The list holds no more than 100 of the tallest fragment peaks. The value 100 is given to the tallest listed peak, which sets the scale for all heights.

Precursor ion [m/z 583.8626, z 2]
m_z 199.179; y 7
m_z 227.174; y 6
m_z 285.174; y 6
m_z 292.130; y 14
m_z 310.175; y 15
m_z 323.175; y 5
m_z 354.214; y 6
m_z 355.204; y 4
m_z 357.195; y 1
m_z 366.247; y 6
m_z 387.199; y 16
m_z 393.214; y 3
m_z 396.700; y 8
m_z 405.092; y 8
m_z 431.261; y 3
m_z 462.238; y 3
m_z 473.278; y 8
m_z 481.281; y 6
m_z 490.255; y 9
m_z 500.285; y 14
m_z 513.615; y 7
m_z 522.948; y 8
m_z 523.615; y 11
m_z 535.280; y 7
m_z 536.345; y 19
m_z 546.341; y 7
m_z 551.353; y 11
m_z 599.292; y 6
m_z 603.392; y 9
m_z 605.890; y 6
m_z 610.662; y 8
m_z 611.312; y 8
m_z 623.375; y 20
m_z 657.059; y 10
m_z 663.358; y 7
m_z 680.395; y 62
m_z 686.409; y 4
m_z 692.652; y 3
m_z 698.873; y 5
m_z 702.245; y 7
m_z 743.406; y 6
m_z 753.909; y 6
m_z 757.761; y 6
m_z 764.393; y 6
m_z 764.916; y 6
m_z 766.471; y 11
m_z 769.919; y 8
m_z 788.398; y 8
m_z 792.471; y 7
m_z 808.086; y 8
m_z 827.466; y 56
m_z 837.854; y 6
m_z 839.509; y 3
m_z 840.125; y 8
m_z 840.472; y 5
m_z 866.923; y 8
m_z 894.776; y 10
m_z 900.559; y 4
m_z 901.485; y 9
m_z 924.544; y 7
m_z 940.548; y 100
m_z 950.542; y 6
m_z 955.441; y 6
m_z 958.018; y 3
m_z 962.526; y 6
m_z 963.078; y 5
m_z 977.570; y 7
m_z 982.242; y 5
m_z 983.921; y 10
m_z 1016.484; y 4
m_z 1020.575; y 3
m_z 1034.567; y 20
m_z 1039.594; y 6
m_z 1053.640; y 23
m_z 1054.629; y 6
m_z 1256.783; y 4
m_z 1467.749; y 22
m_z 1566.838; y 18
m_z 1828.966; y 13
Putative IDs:
1. IILFGSLLYK (prob. 99%)
PTMs: none
Molecular formula: C59H95N11O13
Calculated mass: 1165.7111 Da
Precursor error: -0.4 ppm
Bonds covered: 7 of 9
Source protein: Fanconi anemia group D2 protein homolog (Fancd2, Q80V62)
Residues: 448-457
Protein's organism: Mus musculus
Residues whose order the peaks leave open: Y9-K10
Peak assignments:
310.175,y2
536.345,y4
623.375,y5
680.395,y6
827.466,y7
940.548,y8
1053.640,y9
227.174,b2
199.179,a2
292.130,FGS internal

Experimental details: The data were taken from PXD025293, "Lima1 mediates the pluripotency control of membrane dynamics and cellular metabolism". Sample: Mus musculus. Digestion protease: trypsin. These spectra were measured on timsTOF Pro. Where isotope peaks gave a fragment's charge, it was converted to its singly charged m/z.